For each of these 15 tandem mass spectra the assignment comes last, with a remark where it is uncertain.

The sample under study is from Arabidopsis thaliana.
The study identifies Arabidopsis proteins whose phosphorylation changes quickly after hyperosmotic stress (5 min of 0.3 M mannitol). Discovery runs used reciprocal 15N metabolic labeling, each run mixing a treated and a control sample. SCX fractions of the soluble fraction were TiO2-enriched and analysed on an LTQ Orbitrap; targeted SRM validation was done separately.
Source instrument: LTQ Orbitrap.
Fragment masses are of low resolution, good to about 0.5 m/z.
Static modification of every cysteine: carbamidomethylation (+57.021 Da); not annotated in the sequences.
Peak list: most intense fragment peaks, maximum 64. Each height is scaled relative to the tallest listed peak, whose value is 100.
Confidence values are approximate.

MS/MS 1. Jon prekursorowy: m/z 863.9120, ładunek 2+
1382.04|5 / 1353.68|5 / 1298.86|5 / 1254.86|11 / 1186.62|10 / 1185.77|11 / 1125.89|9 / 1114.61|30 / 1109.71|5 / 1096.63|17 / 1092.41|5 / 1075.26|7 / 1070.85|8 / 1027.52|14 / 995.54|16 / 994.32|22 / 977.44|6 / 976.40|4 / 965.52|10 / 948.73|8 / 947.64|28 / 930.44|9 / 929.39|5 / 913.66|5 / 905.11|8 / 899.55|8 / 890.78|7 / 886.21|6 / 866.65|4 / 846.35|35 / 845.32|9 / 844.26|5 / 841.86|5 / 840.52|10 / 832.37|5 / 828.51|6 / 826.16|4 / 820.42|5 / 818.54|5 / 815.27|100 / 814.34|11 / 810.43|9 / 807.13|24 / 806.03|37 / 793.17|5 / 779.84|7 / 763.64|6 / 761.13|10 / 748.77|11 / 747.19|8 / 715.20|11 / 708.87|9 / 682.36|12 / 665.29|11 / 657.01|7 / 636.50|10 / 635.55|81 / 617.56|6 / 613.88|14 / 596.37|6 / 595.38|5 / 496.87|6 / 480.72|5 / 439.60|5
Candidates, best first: {"VNSQLAS[Phospho]PSQPYSLR": "65%", "VNSQLASPS[Phospho]QPYSLR": "20%", "VNSQLASPSQPYS[Phospho]LR": "10%"}
Peaks accounted for, assuming the first: 595.38 is b6-H2O | 596.37 is b6-NH3 | 617.56 is y5-H2O | 635.55 is y5 | 636.50 is y5 M+1 | 665.29 is y12-H3PO4^2+ | 682.36 is b7-H3PO4 | 763.64 is y6 | 815.27 is parent-H3PO4^2+ | 866.65 is b9-H3PO4 | 947.64 is y8 | 948.73 is y8 M+1 | 1092.41 is b10 | 1096.63 is y9-H2O | 1114.61 is y9 | 1185.77 is y10 | 1186.62 is y10 M+1 | 1254.86 is b12-H3PO4 | 1298.86 is y11

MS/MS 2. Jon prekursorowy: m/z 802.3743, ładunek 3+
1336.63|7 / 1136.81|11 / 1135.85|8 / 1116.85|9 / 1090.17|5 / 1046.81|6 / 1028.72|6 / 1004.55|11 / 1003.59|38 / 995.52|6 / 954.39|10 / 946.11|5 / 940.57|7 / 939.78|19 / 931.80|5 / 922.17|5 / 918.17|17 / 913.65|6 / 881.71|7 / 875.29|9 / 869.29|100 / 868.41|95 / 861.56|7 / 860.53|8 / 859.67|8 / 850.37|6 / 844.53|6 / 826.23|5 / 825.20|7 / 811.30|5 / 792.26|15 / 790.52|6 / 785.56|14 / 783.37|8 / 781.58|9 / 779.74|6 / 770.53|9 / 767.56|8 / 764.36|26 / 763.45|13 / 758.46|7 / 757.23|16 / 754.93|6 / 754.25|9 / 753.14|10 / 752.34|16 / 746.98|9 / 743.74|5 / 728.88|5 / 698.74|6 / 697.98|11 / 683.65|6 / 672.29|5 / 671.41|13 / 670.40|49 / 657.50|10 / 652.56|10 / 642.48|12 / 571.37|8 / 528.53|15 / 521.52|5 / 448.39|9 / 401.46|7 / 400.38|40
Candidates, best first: {"LLSGEAVSSS[Phospho]PQQQQQEQPQR": "90%", "LLSGEAVSS[Phospho]SPQQQQQEQPQR": "5%"}
Peaks accounted for, assuming the first: 400.38 is y3 | 401.46 is y3 M+1 | 521.52 is y8^2+ | 528.53 is y4 | 571.37 is b6 | 642.48 is a7 | 652.56 is b7-H2O | 657.50 is y5 | 670.40 is b7 | 671.41 is b7 M+1 | 697.98 is y11^2+ or b14-H3PO4^2+ | 746.98 is b14^2+ | 767.56 is y6-H2O | 781.58 is y12^2+ | 785.56 is y6 | 811.30 is b15^2+ | 825.20 is y13^2+ | 844.53 is b9 | 859.67 is y14-H2O^2+ | 868.41 is y14^2+ | 875.29 is b16^2+ | 918.17 is y15^2+ | 939.78 is b17^2+ | 1003.59 is b18^2+ | 1046.81 is y18^2+ | 1090.17 is y19^2+

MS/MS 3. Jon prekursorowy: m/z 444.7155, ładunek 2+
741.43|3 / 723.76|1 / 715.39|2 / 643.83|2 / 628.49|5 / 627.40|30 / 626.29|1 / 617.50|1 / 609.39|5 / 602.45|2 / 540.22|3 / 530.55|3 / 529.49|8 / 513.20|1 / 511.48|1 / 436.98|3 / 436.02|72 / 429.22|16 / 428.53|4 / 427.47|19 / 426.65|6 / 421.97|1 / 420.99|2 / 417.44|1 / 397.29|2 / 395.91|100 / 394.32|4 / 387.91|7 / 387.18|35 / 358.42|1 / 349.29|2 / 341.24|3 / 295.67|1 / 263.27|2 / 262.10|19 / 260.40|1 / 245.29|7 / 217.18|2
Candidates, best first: {"FNSLS[Phospho]LK": "80%", "FNSLS[Phospho]IK": "10%", "FNSIS[Phospho]LK": "10%"}
Peaks accounted for, assuming the first: 245.29 is b2-NH3 | 262.10 is b2 | 395.91 is parent-H3PO4^2+ | 427.47 is y3 | 428.53 is y3 M+1 | 436.02 is parent-H2O^2+ | 529.49 is y5-H3PO4 | 530.55 is y5-H3PO4 M+1 | 540.22 is y4 | 609.39 is y5-H2O | 627.40 is y5 | 628.49 is y5 M+1 | 741.43 is y6

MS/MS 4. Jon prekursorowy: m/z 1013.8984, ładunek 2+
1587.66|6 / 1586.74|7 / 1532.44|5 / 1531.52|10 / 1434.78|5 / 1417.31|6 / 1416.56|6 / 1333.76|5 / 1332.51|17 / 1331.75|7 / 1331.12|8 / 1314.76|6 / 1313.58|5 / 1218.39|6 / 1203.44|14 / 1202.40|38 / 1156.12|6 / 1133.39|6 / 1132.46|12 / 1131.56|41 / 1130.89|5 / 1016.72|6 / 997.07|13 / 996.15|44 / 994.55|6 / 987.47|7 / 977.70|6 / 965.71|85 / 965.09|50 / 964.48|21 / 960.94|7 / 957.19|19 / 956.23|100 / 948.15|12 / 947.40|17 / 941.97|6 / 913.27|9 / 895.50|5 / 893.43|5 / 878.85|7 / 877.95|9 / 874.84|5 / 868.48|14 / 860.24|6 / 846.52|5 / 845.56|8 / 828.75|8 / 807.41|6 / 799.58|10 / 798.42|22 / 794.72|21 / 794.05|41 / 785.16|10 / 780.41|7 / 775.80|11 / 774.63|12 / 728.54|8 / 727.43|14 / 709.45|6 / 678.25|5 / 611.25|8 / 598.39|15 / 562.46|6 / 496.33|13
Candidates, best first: {"GSES[Phospho]PGTEAN[Deamidated]GNAYDFTTK": "80%", "GS[Phospho]ESPGTEAN[Deamidated]GNAYDFTTK": "15%"}
Peaks accounted for, assuming the first: 496.33 is y4 | 598.39 is b7-H3PO4 | 611.25 is y5 | 678.25 is b7-H2O | 727.43 is b8-H3PO4 | 728.54 is b8-H3PO4 M+1 | 774.63 is y6 | 794.05 is y15^2+ | 798.42 is b9-H3PO4 | 799.58 is b9-H3PO4 M+1 | 807.41 is b8-H2O | 845.56 is y7 | 846.52 is y7 M+1 | 868.48 is y16-H2O^2+ or a9 | 913.27 is b10-H3PO4 | 941.97 is y17^2+ | 965.09 is parent-H3PO4^2+ | 994.55 is b10-NH3 | 1131.56 is y10 | 1132.46 is y10 M+1 | 1202.40 is y11 | 1203.44 is y11 M+1 | 1313.58 is y12-H2O | 1331.75 is y12 | 1416.56 is b14 | 1531.52 is b15 | 1532.44 is b15 M+1 | 1586.74 is y15 | 1587.66 is y15 M+1

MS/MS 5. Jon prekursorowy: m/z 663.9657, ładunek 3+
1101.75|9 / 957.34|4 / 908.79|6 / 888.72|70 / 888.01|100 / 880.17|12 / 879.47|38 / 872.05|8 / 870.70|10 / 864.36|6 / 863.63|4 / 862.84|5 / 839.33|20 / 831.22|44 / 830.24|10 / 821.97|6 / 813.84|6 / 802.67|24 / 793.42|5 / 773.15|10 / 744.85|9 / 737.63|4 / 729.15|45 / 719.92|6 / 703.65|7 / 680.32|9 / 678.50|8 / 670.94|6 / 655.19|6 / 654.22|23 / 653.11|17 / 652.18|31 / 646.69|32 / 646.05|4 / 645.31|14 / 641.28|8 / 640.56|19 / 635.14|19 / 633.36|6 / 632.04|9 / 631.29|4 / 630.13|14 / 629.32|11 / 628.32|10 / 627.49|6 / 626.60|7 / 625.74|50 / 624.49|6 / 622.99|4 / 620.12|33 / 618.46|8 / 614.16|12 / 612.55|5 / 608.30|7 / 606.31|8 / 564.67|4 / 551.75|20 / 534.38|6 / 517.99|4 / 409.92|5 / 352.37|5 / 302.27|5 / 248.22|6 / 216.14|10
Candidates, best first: {"SQNGFTSS[Phospho]PADDVKVETK": "85%", "SQNGFTS[Phospho]SPADDVKVETK": "15%"}
Peaks accounted for, assuming the first: 216.14 is b2 | 248.22 is y2 | 302.27 is a3 | 352.37 is y6^2+ | 409.92 is y7^2+ | 534.38 is b5 | 551.75 is y10^2+ | 629.32 is y12-H3PO4^2+ or y17-H2O^3+ | 678.50 is y12^2+ | 729.15 is y13^2+ | 802.67 is y14^2+ | 831.22 is y15^2+ | 872.05 is b16^2+ | 888.01 is y16^2+ | 1101.75 is y10

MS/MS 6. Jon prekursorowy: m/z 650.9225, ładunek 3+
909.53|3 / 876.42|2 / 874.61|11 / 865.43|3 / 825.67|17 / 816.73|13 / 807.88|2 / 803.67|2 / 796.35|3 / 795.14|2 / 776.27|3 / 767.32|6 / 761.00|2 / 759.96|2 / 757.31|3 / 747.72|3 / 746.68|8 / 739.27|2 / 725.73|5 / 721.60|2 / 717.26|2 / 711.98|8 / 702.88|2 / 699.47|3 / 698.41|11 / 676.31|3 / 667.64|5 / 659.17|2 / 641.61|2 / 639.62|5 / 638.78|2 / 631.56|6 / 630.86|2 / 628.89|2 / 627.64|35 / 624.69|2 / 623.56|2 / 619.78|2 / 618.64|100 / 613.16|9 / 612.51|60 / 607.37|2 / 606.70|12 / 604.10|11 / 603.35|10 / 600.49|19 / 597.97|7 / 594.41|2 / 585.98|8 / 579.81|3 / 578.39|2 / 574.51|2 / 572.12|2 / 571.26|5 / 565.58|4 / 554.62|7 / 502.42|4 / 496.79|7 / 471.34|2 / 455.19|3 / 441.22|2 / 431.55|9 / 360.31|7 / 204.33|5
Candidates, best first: {"S[Phospho]GRTSEPNS[Phospho]EDEAAGVGK": "55%", "SGRTS[Phospho]EPNS[Phospho]EDEAAGVGK": "25%", "SGRT[Phospho]SEPNS[Phospho]EDEAAGVGK": "20%"}
Peaks accounted for, assuming the first: 204.33 is y2 | 360.31 is y4 | 431.55 is y5 | 471.34 is b5-H3PO4 | 502.42 is y6 | 554.62 is b10-H3PO4^2+ | 600.49 is b6-H3PO4 | 603.35 is b10^2+ | 618.64 is parent-H3PO4^3+ | 627.64 is y12^2+ | 631.56 is y7 | 676.31 is b12-H3PO4^2+ | 698.41 is b6 | 699.47 is b6 M+1 | 711.98 is b13-H3PO4^2+ | 746.68 is y8 | 776.27 is b15-H3PO4^2+ | 825.67 is b16-H3PO4^2+ | 874.61 is b16^2+ | 909.53 is b8

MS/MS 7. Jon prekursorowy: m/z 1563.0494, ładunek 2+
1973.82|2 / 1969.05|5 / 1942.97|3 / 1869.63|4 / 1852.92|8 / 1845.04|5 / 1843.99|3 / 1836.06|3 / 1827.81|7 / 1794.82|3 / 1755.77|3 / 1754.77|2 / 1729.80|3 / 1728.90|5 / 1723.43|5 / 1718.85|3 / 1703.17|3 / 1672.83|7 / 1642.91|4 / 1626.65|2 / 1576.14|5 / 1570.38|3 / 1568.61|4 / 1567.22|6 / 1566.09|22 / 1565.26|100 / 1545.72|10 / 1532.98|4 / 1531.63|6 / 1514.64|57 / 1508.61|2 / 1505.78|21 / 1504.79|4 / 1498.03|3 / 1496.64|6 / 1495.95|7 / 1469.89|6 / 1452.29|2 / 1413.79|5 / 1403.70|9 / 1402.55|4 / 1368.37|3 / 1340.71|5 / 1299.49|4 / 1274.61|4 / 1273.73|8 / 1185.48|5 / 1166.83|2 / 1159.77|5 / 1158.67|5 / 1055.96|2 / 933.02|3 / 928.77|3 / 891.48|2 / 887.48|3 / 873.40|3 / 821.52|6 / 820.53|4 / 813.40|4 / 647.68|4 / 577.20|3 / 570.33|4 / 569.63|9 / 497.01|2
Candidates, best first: unassigned

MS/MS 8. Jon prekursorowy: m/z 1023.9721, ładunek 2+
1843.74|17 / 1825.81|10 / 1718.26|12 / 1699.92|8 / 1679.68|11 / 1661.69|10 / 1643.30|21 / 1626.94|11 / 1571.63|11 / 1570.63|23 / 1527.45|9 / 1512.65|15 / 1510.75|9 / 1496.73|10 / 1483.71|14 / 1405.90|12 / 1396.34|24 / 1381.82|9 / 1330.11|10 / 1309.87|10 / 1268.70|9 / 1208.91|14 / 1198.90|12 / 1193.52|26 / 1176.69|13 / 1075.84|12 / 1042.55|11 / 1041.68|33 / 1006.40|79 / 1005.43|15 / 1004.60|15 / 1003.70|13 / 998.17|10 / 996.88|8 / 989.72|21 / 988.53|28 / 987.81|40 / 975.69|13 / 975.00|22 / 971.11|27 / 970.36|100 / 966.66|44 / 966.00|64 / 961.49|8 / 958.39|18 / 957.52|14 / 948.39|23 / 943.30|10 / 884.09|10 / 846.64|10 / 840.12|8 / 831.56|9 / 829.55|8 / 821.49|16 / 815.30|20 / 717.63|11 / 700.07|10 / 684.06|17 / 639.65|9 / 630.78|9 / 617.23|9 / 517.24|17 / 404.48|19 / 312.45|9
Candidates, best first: {"NNTFSSSTS[Phospho]PINSLLAEGK": "90%"}
Peaks accounted for: 517.24 is y5 | 831.56 is y8 | 966.66 is y18^2+ | 975.00 is parent-H3PO4^2+ | 1006.40 is b9 | 1041.68 is y10 | 1042.55 is y10 M+1 | 1483.71 is y14 | 1512.65 is b14-H2O | 1570.63 is y15 | 1571.63 is y15 M+1 | 1825.81 is b17-H2O | 1843.74 is b17

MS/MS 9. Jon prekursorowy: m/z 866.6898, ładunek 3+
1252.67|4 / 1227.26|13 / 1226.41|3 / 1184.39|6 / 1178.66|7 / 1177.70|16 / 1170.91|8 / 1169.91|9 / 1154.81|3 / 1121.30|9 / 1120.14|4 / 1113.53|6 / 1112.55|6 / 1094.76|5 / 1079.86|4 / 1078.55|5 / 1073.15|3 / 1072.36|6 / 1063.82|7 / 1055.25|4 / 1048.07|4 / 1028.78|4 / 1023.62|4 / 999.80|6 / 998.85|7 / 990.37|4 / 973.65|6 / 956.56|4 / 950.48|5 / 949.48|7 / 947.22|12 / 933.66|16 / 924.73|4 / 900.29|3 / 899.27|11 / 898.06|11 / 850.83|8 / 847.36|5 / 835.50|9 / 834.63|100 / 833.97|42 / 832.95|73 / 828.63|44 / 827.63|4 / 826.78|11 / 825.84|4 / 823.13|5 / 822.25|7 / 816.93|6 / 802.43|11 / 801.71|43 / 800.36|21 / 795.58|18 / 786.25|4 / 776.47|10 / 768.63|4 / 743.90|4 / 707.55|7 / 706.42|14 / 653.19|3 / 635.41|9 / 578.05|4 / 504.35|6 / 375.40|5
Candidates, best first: {"VNELSKDIGS[Phospho]ES[Phospho]TEDQAMEDIK": "60%", "VNELSKDIGS[Phospho]EST[Phospho]EDQAMEDIK": "25%", "VNELSKDIGSES[Phospho]T[Phospho]EDQAMEDIK": "10%"}
Peaks accounted for, assuming the first: 375.40 is y3 | 504.35 is y4 | 578.05 is b11-H3PO4^2+ | 635.41 is y5 | 706.42 is y6 | 707.55 is y6 M+1 | 776.47 is b14-H3PO4^2+ | 801.71 is y14-H3PO4^2+ | 898.06 is b16-H3PO4^2+ or y15-H2O^2+ | 933.66 is b17-H3PO4^2+ | 947.22 is b16^2+ | 949.48 is y8 | 950.48 is y8 M+1 | 956.56 is b9 | 1048.07 is b18^2+ | 1078.55 is y9 | 1112.55 is b19^2+ | 1121.30 is b20-H3PO4^2+ | 1169.91 is b20^2+ | 1177.70 is b21-H3PO4^2+ | 1252.67 is b11

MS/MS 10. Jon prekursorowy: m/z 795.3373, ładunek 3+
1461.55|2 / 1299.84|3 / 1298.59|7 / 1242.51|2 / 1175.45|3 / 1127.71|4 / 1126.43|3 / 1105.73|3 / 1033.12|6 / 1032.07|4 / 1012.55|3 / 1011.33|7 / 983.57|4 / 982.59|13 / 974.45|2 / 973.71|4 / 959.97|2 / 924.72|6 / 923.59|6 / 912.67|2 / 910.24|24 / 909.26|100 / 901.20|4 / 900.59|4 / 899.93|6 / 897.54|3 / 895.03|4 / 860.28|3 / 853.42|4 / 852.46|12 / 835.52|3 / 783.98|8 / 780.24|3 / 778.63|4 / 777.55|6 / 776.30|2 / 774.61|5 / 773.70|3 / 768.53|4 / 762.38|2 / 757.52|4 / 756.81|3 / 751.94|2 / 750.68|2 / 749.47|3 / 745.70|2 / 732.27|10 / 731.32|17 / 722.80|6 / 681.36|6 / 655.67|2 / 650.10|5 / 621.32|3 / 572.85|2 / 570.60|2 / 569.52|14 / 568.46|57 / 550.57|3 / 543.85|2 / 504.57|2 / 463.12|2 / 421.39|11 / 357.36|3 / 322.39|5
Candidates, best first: {"[Acetyl]-M[Oxidation]ES[Phospho]PKSNVDDGYQNIFVM[Oxidation]R": "90%", "[Acetyl]-M[Oxidation]ESPKS[Phospho]NVDDGYQNIFVM[Oxidation]R": "5%"}
Peaks accounted for, assuming the first: 322.39 is y2 | 421.39 is y3 | 543.85 is y8^2+ | 568.46 is y4 | 569.52 is y4 M+1 | 731.32 is b12^2+ | 777.55 is y6-H2O | 778.63 is y6-H2O M+1 | 852.46 is b14^2+ | 860.28 is b15-H3PO4^2+ | 909.26 is b15^2+ | 923.59 is y7 | 982.59 is b16^2+ | 1032.07 is b17^2+ | 1105.73 is b18^2+ | 1126.43 is b9 | 1298.59 is b11 | 1461.55 is b12

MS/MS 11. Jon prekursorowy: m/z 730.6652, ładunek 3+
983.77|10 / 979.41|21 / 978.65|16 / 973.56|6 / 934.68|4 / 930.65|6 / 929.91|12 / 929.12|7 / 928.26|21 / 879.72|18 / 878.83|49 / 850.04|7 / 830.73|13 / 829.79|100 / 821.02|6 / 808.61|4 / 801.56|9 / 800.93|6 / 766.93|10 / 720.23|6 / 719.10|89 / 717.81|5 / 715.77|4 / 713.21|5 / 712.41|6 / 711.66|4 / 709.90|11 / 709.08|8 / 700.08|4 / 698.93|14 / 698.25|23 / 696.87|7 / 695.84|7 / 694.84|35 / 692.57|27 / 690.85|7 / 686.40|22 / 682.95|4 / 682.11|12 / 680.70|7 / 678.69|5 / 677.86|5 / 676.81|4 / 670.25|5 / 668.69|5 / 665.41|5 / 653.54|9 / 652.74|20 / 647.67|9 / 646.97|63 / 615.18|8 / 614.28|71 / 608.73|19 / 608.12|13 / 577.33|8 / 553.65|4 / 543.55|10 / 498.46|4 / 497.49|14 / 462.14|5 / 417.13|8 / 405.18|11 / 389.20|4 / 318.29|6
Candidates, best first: {"FSTVGS[Phospho]DSDEYNPTLPKPR": "75%", "FSTVGSDS[Phospho]DEYNPTLPKPR": "20%"}
Peaks accounted for, assuming the first: 417.13 is b4-H2O | 497.49 is y4 | 498.46 is y4 M+1 | 543.55 is y9^2+ | 608.12 is y10^2+ | 652.74 is y17^3+ | 665.41 is y11^2+ | 698.25 is parent-H3PO4^3+ | 709.08 is y12^2+ | 800.93 is y14-H3PO4^2+ | 808.61 is y7 | 829.79 is y15-H3PO4^2+ | 850.04 is y14^2+ | 878.83 is y15^2+ or y16-H3PO4^2+ | 928.26 is y16^2+ | 978.65 is y17^2+

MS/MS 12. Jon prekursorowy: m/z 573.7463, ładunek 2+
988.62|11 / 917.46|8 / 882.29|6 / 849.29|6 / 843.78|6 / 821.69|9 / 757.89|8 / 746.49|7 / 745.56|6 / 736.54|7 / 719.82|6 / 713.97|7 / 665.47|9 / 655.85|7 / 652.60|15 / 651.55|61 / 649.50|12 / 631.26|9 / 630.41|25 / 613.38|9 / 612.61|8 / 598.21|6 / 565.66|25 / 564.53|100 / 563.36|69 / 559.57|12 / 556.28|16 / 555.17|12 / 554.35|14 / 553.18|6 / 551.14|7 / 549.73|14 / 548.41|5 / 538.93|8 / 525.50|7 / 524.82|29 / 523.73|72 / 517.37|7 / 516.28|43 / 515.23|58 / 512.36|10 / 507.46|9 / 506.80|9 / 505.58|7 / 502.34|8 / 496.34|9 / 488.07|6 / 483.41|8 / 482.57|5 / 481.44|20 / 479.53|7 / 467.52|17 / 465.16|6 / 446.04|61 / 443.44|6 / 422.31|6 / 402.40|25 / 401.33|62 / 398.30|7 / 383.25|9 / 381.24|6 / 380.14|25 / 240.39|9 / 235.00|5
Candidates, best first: {"ASS[Phospho]GLSYPER": "65%", "AS[Phospho]SGLSYPER": "30%"}
Peaks accounted for, assuming the first: 383.25 is b4 | 398.30 is b5-H3PO4 | 401.33 is y3 | 446.04 is y8-H3PO4^2+ | 496.34 is b5 | 564.53 is y4 | 565.66 is y4 M+1 | 651.55 is y5 | 652.60 is y5 M+1 | 745.56 is b8-H3PO4 | 821.69 is y7 | 988.62 is y8

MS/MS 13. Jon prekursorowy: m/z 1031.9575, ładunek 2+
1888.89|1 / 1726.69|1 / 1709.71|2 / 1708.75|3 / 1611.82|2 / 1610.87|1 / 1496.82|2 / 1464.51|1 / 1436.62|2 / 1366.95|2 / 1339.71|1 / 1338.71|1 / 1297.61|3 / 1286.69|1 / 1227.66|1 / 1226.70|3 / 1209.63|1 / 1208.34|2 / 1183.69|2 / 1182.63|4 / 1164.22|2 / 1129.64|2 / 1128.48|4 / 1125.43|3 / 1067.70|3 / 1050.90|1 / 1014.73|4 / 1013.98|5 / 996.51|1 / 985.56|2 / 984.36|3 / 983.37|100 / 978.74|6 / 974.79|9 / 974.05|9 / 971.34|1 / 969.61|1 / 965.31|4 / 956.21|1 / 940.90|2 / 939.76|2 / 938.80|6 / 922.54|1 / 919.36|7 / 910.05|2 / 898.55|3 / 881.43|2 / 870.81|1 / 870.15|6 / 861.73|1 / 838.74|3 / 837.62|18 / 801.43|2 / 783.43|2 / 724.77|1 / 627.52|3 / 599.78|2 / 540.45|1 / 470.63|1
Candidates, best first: {"IIKDES[Phospho]DDETPISSMFR": "99%"}
Peaks accounted for: 627.52 is y5 | 783.43 is b7-H3PO4 | 837.62 is y7 | 838.74 is y7 M+1 | 870.15 is y15-H3PO4^2+ | 898.55 is b8-H3PO4 | 919.36 is y15^2+ | 938.80 is y8 | 939.76 is y8 M+1 | 983.37 is parent-H3PO4^2+ | 1067.70 is y9 | 1125.43 is b9 | 1128.48 is b10-H3PO4 | 1129.64 is b10-H3PO4 M+1 | 1182.63 is y10 | 1183.69 is y10 M+1 | 1226.70 is b10 | 1227.66 is b10 M+1 | 1297.61 is y11 | 1338.71 is b12-H3PO4 | 1339.71 is b12-H3PO4 M+1 | 1436.62 is b12 | 1708.75 is y14 | 1709.71 is y14 M+1

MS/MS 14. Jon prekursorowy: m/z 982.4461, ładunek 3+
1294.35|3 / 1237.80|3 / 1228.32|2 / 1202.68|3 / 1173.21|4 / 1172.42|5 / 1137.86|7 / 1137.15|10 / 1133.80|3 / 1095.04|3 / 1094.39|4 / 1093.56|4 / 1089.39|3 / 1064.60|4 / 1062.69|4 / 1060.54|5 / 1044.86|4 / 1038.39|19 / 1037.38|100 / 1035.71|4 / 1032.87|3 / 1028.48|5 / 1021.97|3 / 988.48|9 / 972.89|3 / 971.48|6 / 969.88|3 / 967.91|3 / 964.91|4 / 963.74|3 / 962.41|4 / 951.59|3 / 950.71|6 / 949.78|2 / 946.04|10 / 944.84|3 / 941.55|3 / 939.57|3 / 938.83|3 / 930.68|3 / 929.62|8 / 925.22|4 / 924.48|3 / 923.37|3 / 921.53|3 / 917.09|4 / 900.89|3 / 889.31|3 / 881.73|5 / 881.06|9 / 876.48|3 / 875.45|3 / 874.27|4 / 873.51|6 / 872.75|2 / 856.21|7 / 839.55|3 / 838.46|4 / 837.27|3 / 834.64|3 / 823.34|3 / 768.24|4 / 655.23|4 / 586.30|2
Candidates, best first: unassigned

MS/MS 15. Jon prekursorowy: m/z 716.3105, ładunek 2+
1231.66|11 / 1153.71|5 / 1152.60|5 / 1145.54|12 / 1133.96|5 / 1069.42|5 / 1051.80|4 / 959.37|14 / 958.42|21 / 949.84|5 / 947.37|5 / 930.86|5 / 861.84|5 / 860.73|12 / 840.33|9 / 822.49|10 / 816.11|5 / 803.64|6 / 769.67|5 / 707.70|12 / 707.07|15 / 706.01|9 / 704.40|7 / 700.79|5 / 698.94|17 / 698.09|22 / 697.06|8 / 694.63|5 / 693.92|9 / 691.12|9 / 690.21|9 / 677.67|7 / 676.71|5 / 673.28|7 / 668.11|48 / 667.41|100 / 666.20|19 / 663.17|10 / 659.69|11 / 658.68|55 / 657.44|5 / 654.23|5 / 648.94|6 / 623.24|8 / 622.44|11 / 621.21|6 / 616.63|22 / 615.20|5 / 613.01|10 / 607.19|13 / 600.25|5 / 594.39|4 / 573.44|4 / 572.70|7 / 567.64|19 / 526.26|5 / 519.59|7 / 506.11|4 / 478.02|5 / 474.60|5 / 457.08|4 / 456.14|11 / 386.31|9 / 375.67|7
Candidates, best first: {"SLSGEGGS[Phospho]GTGSLSR": "45%", "SLSGEGGSGTGS[Phospho]LSR": "20%", "SLSGEGGSGTGSLS[Phospho]R": "20%", "SLSGEGGSGT[Phospho]GSLSR": "15%"}
Peaks accounted for, assuming the first: 456.14 is b5-H2O | 457.08 is b5-H2O M+1 | 572.70 is y12^2+ | 616.63 is y13^2+ | 657.44 is b8-H3PO4 | 667.41 is parent-H3PO4^2+ | 958.42 is y10 | 1069.42 is y11-H2O | 1152.60 is b13-H2O | 1231.66 is y13